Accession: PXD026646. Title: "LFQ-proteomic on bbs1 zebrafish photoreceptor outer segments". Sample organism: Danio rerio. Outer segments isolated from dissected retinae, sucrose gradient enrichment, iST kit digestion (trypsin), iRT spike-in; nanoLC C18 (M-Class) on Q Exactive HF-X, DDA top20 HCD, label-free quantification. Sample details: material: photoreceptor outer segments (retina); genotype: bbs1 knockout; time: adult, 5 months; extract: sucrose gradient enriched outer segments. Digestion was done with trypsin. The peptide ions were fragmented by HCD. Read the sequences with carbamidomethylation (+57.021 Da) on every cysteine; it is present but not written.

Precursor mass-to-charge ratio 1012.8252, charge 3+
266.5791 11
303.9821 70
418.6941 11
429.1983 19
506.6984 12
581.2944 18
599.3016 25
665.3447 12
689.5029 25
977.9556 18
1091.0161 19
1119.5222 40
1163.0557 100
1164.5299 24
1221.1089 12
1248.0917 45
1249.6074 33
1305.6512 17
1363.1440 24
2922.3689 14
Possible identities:
#1 EALDLGISGPEGMEISRPEELEAEATHR (90%)
PTMs: none | Chemical formula: C127H206N36O48S | Calculated mass: 3035.4506 Da | Intensity explained: 38% | Protein match: Collapsin response mediator protein 5.2 (dpysl5b, Q52PJ8) | Location: 205-232 | Protein's organism: Danio rerio | Residues the ladder does not order: E1-D4, I7-S8, P10-E11, G12-T26, H27-R28
Marked peaks:
1248.0917,y23++
1119.5222,y20++
599.3016,b6
1363.1440,b26++
1091.0161,y19++
429.1983,b4
977.9556,y17++
581.2944,b6-H2O